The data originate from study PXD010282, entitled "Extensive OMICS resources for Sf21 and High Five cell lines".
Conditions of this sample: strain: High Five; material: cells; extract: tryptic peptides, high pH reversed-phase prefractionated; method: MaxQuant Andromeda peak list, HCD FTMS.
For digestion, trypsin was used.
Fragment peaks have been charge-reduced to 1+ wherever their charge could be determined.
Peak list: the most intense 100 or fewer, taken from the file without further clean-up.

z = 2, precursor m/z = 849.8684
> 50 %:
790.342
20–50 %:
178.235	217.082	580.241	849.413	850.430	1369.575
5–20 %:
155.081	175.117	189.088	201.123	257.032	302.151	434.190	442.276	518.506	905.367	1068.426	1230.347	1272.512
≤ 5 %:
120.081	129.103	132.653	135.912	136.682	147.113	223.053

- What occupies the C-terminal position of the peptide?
  That is lysine (K).

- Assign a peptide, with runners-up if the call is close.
  SELPGFYDPC[Carbamidomethyl]VGDDK
Confidence: confident
Close rivals: none close

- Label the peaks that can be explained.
  147.113 y1; 434.190 y4; 790.342 y7; 905.367 y8; 1068.426 y9; 1272.512 y11; 1369.575 y12; 217.082 b2; 129.103 y1-18; 189.088 a2; 155.081 PG internal; 302.151 PGF internal; 580.241 PGFYD internal; 120.081 immonium F

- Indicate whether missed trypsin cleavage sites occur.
  It has none.

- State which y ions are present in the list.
  y1, y4, y7, y8, y9, y11 and y12.

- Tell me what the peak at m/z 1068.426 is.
  m/z 1068.426 is assigned as y9, that is, the last 9 residues (YDPCVGDDK), charge 1+.

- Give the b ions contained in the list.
  b2.